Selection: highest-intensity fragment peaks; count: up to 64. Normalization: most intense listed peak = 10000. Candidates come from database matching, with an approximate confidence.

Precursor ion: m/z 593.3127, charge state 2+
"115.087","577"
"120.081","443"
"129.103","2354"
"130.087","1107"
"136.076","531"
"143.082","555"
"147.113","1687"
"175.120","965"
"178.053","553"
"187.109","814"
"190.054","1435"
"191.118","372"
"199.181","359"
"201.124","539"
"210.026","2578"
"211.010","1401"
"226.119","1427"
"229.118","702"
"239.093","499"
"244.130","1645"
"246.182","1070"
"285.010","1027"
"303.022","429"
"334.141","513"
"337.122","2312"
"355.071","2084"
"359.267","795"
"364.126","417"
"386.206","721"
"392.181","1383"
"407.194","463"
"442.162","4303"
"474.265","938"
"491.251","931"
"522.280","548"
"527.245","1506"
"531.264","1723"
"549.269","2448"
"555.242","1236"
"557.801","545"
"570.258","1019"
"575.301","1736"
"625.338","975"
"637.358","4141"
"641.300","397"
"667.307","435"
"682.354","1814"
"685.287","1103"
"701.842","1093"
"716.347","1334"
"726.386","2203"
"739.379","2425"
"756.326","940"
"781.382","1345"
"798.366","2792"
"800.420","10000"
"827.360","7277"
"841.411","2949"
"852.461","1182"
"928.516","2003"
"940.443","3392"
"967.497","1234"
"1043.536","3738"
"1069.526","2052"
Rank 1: AADKYYDLVK [99%]
Modifications: none; Chemical formula: C55H84N12O17; Error: +2.6 ppm; Explained intensity: 54%; Bonds covered: 8 of 9; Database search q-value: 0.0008; Protein match: Uncharacterized protein (CHLRE_09g405500v5, A0A2K3DF70); Location: 109-118; Observed mass: 1184.611 Da; Stretches of unproven order: Y6-D7
Ions assigned: 115.087 = a2, 129.103 = y1-H2O, 130.087 = y1-NH3, 136.076 = immonium Y, 143.082 = b2, 147.113 = y1, 201.124 = int. DL-CO, 229.118 = int. DL, 244.130 = int. DK, 246.182 = y2, 359.267 = y3, 386.206 = b4, 392.181 = int. YDL, 407.194 = int. DKY, 442.162 = int. YYD, 491.251 = int. YDLV, 522.280 = y8^2, 531.264 = b5-H2O, 549.269 = b5, 557.801 = y9^2, 570.258 = int. DKYY, 637.358 = y5, 800.420 = y6, 827.360 = b7, 928.516 = y7, 940.443 = b8, 1043.536 = y8

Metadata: The sample was obtained from Chlamydomonas reinhardtii. Conditions of this sample: material: isolated lipid droplets; treatment: nitrogen starvation; genotype: abhd1-1 knockout. The proteins were cleaved with trypsin. Run on Q Exactive HF.